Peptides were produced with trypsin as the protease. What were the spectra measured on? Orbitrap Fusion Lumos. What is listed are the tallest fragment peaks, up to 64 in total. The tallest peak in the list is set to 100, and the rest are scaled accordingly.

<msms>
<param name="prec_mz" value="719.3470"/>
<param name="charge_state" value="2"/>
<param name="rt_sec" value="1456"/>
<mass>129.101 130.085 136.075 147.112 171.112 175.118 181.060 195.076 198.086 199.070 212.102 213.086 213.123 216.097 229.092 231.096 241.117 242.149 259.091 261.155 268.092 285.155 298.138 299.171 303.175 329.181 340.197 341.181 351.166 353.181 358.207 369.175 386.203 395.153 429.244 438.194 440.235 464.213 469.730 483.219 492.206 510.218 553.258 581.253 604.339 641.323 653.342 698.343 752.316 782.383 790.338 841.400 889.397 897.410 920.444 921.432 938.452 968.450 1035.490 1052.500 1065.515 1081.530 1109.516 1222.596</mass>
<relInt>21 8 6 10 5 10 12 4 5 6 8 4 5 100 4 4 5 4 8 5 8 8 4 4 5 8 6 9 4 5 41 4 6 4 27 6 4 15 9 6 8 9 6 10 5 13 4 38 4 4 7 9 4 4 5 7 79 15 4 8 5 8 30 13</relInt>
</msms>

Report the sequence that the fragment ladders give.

In neutral form, the 2+ precursor at m/z 719.3470 has a mass of 1436.679 Da.

y ions, from the C-terminus, starting at water plus a proton (19.018):
y1 147.112: +128.094 = K
y2 261.155: +114.043 = N
y3 358.207: +97.052 = P
y4 429.244: +71.037 = A
y6 641.323: +212.079 = tentatively D + P, order unknown
y7 698.343: +57.020 = G
y8 841.400: +143.057 = E(+14.02)
y9 938.452: +97.052 = P
y10 1052.500: +114.048 = N
y11 1109.516: +57.016 = G
y12 1222.596: +113.080 = L/I
Taking the last y ion from MH+ leaves 215.09 = tentatively N + T, or Q + S, order unknown

Starting from a proton (1.007), the b series reads from the N-terminus:
b2 216.097: +215.090 = tentatively N + T, or Q + S, order unknown
b3 329.181: +113.084 = L/I
b4 386.203: +57.022 = G

Sequence with mass gaps: {215.090}LGNPE(+14.02)G{212.079}APNK. Leu and Ile weigh the same, so both are written L.

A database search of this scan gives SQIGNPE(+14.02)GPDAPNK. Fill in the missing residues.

215.090 Da is SQ, whose residues add up to 215.091.
212.079 Da is PD, whose residues add up to 212.080.
The whole peptide comes to 1436.690 Da, against 1436.679 measured.

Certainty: 90%
Labelled peaks:
y1-H2O: 129.10
y1-NH3: 130.09
y1: 147.11
int IG: 171.11
b2-H2O: 198.09
b2-NH3: 199.07
int NP: 212.10
int PD: 213.09
int PE(+14.02)-CO: 213.12
b2: 216.10
int PE(+14.02): 241.12
int QI: 242.15
y2: 261.16
int IGN: 285.16
int PE(+14.02)G: 298.14
int QIG: 299.17
b3: 329.18
y3-H2O: 340.20
y3-NH3: 341.18
y3: 358.21
b4-NH3: 369.18
b4: 386.20
y4: 429.24
y9²⁺: 469.73
b5-NH3: 483.22
int PE(+14.02)GPD: 510.22
int PE(+14.02)GPDA: 581.25
y6: 641.32
y7: 698.34
y8: 841.40
y9-H2O: 920.44
y9-NH3: 921.43
y9: 938.45
y10: 1052.50
y11: 1109.52
y12: 1222.60